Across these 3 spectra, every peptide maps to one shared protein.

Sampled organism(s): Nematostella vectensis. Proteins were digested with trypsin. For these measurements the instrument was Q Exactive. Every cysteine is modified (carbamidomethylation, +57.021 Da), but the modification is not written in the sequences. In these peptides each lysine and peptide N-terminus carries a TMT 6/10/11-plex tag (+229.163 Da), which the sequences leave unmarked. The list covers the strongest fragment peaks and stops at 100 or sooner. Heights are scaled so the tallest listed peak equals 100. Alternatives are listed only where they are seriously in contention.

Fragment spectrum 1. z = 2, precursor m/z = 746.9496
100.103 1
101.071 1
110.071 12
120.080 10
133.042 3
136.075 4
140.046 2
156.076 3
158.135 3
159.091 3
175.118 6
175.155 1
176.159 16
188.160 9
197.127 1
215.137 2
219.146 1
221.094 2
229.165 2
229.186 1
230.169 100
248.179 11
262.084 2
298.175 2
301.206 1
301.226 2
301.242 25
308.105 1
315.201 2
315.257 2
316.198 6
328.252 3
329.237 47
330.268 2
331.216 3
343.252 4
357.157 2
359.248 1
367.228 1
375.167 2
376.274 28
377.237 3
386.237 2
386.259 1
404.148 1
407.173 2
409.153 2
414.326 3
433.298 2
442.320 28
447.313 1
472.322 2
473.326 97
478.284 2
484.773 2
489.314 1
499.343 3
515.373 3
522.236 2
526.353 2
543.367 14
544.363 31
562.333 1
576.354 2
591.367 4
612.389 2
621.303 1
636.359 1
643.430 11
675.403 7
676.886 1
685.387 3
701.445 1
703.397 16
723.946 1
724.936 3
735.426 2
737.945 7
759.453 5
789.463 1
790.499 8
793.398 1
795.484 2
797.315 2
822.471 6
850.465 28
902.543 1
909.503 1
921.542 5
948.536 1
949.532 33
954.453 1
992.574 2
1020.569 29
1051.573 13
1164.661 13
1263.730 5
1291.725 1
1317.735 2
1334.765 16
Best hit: VLTCFVAPK
ID confidence: confident, 99%
Not ruled out: none
Ions assigned: imm. F 120.08, imm. C(cam) 133.04, internal LT-H2O 197.13, internal LT 215.14, whole tag 230.17, internal TC 262.08, a(1) 301.24, internal CF 308.11, b(1) 329.24, internal LTC-H2O 357.16, y(1)-NH3 359.25, internal LTC 375.17, y(1) 376.27, internal CFV 407.17, internal TCF 409.15, a(2) 414.33, b(2) 442.32, y(2) 473.33, a(3) 515.37, internal LTCF 522.24, y(3)-H2O 526.35, b(3) 543.37, y(3) 544.36, y(4) 643.43, a(4) 675.40, b(4)-H2O 685.39, b(4) 703.40, p-H2O²⁺ 737.95, y(5) 790.50, a(5) 822.47, b(5) 850.47, a(6) 921.54, b(6) 949.53, a(7) 992.57, b(7) 1020.57, y(7) 1051.57, y(8) 1164.66

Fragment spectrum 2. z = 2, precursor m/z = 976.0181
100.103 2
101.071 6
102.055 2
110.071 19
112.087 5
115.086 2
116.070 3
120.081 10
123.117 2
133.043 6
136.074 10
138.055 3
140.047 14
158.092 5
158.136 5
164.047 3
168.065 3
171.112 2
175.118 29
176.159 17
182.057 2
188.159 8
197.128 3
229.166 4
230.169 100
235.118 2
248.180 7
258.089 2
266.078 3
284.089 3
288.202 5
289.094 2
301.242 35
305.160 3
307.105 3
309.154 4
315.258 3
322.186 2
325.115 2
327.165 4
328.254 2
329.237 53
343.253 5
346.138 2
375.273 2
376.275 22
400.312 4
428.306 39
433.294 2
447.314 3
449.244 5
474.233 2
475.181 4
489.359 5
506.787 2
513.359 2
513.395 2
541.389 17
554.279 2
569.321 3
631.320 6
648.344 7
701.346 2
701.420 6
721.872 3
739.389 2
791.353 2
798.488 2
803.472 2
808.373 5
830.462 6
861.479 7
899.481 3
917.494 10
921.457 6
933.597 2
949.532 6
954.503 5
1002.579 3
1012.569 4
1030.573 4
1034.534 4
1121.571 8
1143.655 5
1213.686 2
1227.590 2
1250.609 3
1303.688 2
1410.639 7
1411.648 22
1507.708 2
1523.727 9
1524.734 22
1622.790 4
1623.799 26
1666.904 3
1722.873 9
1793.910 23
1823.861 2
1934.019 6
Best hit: VVICESILCPTQFR
ID confidence: confident, 99%
Not ruled out: none
Ions assigned: imm. Q 101.07, imm. E 102.06, imm. R-NH3 112.09, imm. F 120.08, imm. C(cam) 133.04, y(1)-NH3 158.09, y(1) 175.12, whole tag 230.17, a(1) 301.24, y(2)-NH3 305.16, internal PTQ-H2O 309.15, y(2) 322.19, internal PTQ 327.17, b(1) 329.24, a(2) 400.31, b(2) 428.31, internal SILC 474.23, a(3) 513.40, b(3) 541.39, y(5)-NH3 631.32, y(5) 648.34, b(4) 701.42, y(6)-NH3 791.35, y(6) 808.37, b(5) 830.46, b(6)-H2O 899.48, b(6) 917.49, y(7) 921.46, a(7) 1002.58, b(7)-H2O 1012.57, b(7) 1030.57, y(8) 1034.53, y(9) 1121.57, b(8) 1143.66, y(10) 1250.61, b(9) 1303.69, y(11) 1410.64, y(12) 1523.73, y(13) 1622.79

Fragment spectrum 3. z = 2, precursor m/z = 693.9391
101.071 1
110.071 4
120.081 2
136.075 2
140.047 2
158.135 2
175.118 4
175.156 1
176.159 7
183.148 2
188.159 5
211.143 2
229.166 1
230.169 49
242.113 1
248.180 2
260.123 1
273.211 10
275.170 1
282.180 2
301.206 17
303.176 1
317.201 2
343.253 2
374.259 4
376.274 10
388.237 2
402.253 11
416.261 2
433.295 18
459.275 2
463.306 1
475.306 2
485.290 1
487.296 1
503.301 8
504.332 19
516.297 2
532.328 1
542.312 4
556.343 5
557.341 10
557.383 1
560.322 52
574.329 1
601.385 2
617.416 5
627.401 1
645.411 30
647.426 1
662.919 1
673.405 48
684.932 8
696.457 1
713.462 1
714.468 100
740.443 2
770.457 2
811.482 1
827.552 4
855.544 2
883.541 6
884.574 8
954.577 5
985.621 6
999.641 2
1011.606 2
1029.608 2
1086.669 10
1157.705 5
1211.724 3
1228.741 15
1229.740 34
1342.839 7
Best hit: ATTGIPLAGK
ID confidence: confident, 99%
Not ruled out: none
Ions assigned: internal IP-CO 183.15, internal IP 211.14, whole tag 230.17, internal TTG-H2O 242.11, internal TTG 260.12, a(1) 273.21, internal PLA 282.18, b(1) 301.21, a(2) 374.26, y(1) 376.27, b(2) 402.25, y(2) 433.30, a(3) 475.31, b(3)-H2O 485.29, b(3) 503.30, y(3) 504.33, a(4) 532.33, b(4)-H2O 542.31, b(4) 560.32, y(4) 617.42, a(5) 645.41, b(5) 673.41, p-H2O²⁺ 684.93, y(5) 714.47, b(6) 770.46, y(6) 827.55, a(7) 855.54, b(7) 883.54, y(7) 884.57, b(8) 954.58, y(8) 985.62, b(9) 1011.61, y(9) 1086.67

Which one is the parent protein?
Actin-related protein 10 (NEMVEDRAFT_v1g51191, A7S805).

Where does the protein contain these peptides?
VVICESILCPTQFR (88-101), ATTGIPLAGK (155-164), VLTCFVAPK (206-214).

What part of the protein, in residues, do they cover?
The peptides include 33 of the 376 residues of the protein (9%).